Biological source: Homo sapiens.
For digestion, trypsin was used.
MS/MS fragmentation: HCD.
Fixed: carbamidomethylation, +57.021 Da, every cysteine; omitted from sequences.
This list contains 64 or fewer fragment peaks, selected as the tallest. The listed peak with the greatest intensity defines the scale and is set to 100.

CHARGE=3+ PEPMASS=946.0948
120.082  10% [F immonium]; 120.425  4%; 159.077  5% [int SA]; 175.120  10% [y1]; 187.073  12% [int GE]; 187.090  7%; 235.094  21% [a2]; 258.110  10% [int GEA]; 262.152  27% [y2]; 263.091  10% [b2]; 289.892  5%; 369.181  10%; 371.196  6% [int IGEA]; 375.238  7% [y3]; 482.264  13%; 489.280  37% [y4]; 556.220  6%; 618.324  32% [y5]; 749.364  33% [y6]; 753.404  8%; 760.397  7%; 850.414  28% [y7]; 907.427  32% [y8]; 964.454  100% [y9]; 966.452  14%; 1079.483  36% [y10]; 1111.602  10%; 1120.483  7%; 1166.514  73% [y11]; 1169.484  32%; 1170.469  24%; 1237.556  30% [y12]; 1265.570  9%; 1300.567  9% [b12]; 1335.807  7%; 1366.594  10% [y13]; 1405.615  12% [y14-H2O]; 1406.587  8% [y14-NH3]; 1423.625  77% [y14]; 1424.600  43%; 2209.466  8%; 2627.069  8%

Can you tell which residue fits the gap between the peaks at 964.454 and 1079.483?
Peak-to-peak difference 115.029; matches aspartate (D), residue mass 115.027.

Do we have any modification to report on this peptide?
None.

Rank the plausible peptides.
MMSTESANSFTLIGEASDGGTMENLSR
Confidence in the match: confident

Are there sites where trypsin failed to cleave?
No missed cleavages.

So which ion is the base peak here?
m/z 964.454 is assigned as y9, that is, the last 9 residues (GGTMENLSR), charge 1+.

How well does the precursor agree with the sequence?
The expected m/z is 946.0860, making the error +9.3 ppm.

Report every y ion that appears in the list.
y1, y2, y3, y4, y5, y6, y7, y8, y9, y10, y11, y12, y13 and y14.